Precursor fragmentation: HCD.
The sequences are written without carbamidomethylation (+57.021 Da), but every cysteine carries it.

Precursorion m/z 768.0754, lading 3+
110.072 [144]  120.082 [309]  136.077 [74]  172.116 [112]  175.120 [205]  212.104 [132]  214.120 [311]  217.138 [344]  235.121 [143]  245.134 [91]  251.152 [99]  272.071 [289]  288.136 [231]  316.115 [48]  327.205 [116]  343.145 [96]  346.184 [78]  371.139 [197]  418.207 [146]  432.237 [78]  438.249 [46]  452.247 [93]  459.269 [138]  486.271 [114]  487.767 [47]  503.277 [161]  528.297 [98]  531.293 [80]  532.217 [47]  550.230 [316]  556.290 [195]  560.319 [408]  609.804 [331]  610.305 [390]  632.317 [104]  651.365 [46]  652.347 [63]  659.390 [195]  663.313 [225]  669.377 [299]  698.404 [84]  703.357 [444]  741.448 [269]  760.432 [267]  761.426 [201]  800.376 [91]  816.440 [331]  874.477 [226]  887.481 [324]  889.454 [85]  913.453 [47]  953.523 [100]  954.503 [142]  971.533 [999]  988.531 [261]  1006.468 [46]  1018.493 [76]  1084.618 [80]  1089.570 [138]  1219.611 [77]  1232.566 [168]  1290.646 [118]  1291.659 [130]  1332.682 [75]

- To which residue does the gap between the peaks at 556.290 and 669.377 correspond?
  Difference 113.087, in line with leucine or isoleucine (L/I) (residue mass 113.084).

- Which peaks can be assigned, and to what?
  175.120 (y1 +R) | 346.184 (y3 +GN) | 459.269 (y4 +L) | 560.319 (y5 +T) | 659.390 (y6 +V) | 760.432 (y7 +T) | 874.477 (y8 +N) | 971.533 (y9 +P) | 486.271 (y9 2+) | 1084.618 (y10 +I) | 556.290 (b5) | 669.377 (b6 +I) | 452.247 (b8 2+ +PH) | 487.767 (b9 2+ +A) | 609.804 (b11 2+ +ED) | 953.523 (y9-H2O) | 954.503 (y9-NH3) | 288.136 (b3-H2O) | 651.365 (b6-H2O) | 528.297 (a5) | 212.104 (PN internal) | 235.121 (PH internal) | 251.152 (LH internal) | 316.115 (AED internal) | 550.230 (PHAED internal) | 663.313 (PHAEDI internal) | 110.072 (immonium H) | 120.082 (immonium F) | 610.305 (b11 2+ iso1)

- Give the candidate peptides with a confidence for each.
  ASFLHIPHAEDIPNTVTLGNR
Est. probability: 99%

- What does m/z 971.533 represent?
  The signal at m/z 971.533 is annotated y9: the last 9 residues (PNTVTLGNR), charge 1+.